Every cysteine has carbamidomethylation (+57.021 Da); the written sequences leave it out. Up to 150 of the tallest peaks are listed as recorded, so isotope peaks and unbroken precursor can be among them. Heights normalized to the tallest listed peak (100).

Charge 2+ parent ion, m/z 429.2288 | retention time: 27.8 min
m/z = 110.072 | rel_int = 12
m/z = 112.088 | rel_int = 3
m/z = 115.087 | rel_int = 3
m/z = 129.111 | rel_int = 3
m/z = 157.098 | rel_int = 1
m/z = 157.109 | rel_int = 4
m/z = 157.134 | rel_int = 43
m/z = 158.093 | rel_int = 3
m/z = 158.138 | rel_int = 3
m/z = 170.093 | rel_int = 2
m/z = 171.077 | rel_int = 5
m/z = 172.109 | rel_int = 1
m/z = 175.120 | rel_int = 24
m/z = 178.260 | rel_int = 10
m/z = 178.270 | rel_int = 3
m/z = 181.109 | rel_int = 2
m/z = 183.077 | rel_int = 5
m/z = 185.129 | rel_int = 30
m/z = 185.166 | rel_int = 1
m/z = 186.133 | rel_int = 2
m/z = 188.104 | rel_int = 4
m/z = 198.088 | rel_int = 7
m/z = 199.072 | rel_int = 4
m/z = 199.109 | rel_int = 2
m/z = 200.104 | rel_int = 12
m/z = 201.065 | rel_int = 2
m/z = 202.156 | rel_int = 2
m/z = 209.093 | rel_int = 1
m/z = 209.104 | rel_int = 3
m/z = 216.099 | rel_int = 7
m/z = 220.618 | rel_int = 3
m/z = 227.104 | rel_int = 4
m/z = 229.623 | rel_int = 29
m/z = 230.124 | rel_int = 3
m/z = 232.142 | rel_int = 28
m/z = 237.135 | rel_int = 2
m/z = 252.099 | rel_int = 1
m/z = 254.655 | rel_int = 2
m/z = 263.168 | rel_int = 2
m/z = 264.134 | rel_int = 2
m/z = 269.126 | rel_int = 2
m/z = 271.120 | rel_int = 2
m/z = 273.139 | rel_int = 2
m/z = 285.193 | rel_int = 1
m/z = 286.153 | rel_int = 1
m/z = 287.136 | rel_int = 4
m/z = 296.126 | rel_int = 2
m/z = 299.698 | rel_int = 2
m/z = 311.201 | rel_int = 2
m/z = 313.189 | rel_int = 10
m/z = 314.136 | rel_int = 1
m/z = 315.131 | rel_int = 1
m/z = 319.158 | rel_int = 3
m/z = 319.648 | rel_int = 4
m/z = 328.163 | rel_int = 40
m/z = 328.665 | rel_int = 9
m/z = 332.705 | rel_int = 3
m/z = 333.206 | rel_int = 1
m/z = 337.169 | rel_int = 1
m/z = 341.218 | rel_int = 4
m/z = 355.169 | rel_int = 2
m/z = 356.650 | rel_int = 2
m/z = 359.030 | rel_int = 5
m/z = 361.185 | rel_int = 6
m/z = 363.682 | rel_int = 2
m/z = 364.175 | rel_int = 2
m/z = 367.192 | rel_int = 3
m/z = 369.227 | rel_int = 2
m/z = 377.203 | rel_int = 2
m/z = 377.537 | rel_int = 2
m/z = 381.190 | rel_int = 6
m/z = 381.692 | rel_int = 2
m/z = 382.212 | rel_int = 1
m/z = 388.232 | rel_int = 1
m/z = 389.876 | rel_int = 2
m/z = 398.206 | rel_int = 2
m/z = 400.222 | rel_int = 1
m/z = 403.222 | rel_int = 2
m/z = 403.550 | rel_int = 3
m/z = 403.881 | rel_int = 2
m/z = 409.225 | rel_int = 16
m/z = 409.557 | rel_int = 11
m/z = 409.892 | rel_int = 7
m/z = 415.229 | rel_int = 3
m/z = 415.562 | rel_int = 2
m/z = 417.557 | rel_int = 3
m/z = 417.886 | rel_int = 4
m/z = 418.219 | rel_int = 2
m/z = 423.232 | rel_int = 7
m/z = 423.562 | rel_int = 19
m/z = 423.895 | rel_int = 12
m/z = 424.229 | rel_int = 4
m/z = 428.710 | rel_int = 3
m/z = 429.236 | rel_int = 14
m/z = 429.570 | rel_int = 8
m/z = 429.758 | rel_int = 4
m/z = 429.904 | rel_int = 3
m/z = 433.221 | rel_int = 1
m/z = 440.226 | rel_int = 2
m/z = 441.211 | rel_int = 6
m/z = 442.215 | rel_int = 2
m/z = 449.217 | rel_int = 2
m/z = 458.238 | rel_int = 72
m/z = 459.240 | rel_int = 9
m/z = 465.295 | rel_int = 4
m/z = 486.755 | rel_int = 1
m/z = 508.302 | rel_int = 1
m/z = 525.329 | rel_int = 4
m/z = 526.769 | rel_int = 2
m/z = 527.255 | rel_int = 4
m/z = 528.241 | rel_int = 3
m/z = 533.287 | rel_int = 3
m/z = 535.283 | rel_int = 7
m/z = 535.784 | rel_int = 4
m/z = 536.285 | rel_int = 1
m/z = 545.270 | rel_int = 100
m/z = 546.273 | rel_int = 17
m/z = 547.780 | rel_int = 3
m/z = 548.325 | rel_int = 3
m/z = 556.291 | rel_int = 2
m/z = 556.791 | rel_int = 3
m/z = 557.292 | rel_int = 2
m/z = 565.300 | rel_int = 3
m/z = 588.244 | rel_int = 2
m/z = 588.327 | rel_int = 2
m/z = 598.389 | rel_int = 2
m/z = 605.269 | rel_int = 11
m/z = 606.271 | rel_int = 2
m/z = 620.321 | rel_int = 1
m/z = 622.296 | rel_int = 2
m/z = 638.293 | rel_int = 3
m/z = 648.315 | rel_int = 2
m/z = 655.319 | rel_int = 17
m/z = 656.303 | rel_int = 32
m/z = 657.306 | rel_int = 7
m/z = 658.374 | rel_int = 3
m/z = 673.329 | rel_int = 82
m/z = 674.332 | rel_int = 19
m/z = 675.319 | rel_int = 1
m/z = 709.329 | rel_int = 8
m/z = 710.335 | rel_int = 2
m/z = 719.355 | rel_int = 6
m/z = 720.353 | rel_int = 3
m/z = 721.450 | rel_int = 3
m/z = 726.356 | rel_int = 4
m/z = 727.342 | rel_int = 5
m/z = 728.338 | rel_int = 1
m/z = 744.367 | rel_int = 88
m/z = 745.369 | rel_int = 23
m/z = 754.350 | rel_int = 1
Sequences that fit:
1) IAQSPEGR (99%)
Share of listed intensity explained: 69% | Bond coverage: 7 of 7 | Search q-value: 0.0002 | Protein: Amino acid ABC transporter, ATP-binding protein (braG, Q2K500) | Species: Rhizobium etli
Ion assignments: 175.120 y1+ +R, 232.142 y2+ +G, 361.185 y3+ +E, 458.238 y4+ +P, 229.623 y4++, 545.270 y5+ +S, 273.139 y5++, 673.329 y6+ +Q, 337.169 y6++, 744.367 y7+ +A, 185.129 b2+ +IA, 313.189 b3+ +Q, 400.222 b4+ +S, 157.109 y1-H2O+, 158.093 y1-NH3+, 440.226 y4-H2O+, 441.211 y4-NH3+, 220.618 y4-H2O++, 527.255 y5-H2O+, 528.241 y5-NH3+, 264.134 y5-H2O++, 655.319 y6-H2O+, 656.303 y6-NH3+, 328.163 y6-H2O++, 726.356 y7-H2O+, 727.342 y7-NH3+, 363.682 y7-H2O++, 364.175 y7-NH3++, 382.212 b4-H2O+, 157.134 a2+, 285.193 a3+, 172.109 int AQ-CO, 188.104 int QS-CO, 198.088 int QS-H2O, 199.109 int PE-CO, 200.104 int AQ, 209.093 int PE-H2O, 216.099 int QS, 227.104 int PE, 269.126 int AQS-H2O, 287.136 int AQS, 296.126 int SPE-H2O, 314.136 int SPE, 112.088 R-NH3 immonium, 158.138 a2+ M+1, 186.133 b2+ M+1, 230.124 y4++ M+1, 328.665 y6-H2O++ M+1, 442.215 y4-NH3+ M+1, 459.240 y4+ M+1, 546.273 y5+ M+1, 657.306 y6-NH3+ M+1, 674.332 y6+ M+1, 745.369 y7+ M+1

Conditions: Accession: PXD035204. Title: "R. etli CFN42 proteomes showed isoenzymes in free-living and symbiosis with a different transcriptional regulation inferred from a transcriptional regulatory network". The biological material was derived from Rhizobium etli CFN 42. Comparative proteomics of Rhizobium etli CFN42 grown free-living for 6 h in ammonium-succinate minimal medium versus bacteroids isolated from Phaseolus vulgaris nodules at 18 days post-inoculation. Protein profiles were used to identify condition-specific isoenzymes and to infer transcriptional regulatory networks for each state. Protein cleavage by trypsin. Acquisition: HCD on LTQ.